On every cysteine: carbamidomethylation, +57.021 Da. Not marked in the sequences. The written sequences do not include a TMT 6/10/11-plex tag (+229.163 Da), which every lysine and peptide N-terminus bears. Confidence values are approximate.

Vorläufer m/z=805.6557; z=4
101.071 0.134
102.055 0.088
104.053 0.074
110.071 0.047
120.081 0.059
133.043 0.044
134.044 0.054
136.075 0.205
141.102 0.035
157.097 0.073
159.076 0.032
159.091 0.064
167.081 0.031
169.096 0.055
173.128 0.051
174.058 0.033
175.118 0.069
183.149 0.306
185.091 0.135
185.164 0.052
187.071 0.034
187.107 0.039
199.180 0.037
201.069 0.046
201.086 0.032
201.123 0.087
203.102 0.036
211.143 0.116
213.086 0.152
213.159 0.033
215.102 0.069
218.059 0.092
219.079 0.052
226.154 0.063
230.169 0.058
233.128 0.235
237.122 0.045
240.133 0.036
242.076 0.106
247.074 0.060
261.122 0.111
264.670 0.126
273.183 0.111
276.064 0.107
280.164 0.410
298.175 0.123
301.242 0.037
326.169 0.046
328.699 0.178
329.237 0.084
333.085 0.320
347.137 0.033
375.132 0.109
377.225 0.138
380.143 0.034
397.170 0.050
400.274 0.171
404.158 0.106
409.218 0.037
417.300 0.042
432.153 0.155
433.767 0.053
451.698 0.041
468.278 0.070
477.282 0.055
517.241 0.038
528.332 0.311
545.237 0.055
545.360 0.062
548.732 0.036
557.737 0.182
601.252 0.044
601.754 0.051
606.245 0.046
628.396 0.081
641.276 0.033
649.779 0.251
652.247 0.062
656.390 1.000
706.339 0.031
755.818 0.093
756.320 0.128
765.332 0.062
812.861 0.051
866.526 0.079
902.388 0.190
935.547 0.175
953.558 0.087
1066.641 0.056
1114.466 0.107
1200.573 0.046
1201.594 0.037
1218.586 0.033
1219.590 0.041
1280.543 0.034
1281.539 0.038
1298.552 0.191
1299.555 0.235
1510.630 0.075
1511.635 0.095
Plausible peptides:
#1 VAQQPLSLVGCDVLPDPSPDHLY(+79.97)SFR, good
PTMs: phosphorylation on Y23
Monoisotopic mass: 3218.5674 Da
Mass error: +8.1 ppm
Share of listed intensity explained: 59%
Bond coverage: 16 of 25
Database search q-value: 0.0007
Source protein: Actin filament-associated protein 1-like 2 (Afap1l2, Q5DTU0)
Location: 391-416
Organism: Mus musculus
Precursor neutral mass: 3218.594 Da
Explained peaks: imm Q (101.071); imm H (110.071); imm F (120.081); imm C(cam) (133.043); imm Y (136.075); y1 (175.118); cleaved tag (230.169); internal PLS-H2O (280.164); internal PLS (298.175); a1 (301.242); internal LPD (326.169); b1 (329.237); internal GCD (333.085); internal CDV (375.132); internal PDPS (397.170); b2 (400.274); y3 (409.218); internal VGCD (432.153); y6^2+ (451.698); b3 (528.332); y8-H2O^2+ (548.732); y8^2+ (557.737); y9^2+ (601.252); y9^2+ M+1 (601.754); a4 (628.396); y10^2+ (649.779); y4 (652.247); b4 (656.390); y12^2+ (755.818); y12^2+ M+1 (756.320); y5 (765.332); b6 (866.526); y6 (902.388); b7-H2O (935.547); b7 (953.558); b8 (1066.641); y8 (1114.466); y10-H2O (1280.543); y10-H2O M+1 (1281.539); y10 (1298.552); y10 M+1 (1299.555); y12 (1510.630); y12 M+1 (1511.635)

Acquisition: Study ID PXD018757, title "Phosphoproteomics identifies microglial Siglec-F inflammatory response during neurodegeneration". Taxonomy: Mus musculus. Peptides were generated by digestion with trypsin. Tandem mass spectra were obtained by HCD.